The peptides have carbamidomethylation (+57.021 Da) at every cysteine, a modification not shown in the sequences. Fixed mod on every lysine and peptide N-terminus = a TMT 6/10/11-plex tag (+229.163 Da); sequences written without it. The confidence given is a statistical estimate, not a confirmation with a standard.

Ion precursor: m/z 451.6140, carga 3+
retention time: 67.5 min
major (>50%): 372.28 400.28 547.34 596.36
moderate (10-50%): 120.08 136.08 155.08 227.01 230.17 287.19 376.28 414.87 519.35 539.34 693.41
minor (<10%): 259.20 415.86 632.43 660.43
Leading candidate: GLFLPGYK [99%]
Mods: only the fixed ones
Elemental formula: C61[13C]8H107N11[15N]2O14
Theoretical neutral mass: 1351.8270 Da
Error: -5.0 ppm
Explained intensity: 93%
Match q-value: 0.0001
Precursor neutral mass: 1351.820 Da
Stretches of unproven order: none
Peak annotations: 120.08 F immonium; 136.08 Y immonium; 155.08 int(PG); 230.17 cleaved tag; 259.20 a1; 287.19 b1; 372.28 a2; 376.28 y1; 400.28 b2; 519.35 a3; 539.34 y2; 547.34 b3; 596.36 y3; 632.43 a4; 660.43 b4; 693.41 y4

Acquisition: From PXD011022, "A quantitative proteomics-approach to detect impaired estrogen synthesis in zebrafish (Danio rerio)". Sample from Danio rerio. Sample details: material: liver; time: 21 days exposure. Digested with trypsin. Run on Q Exactive.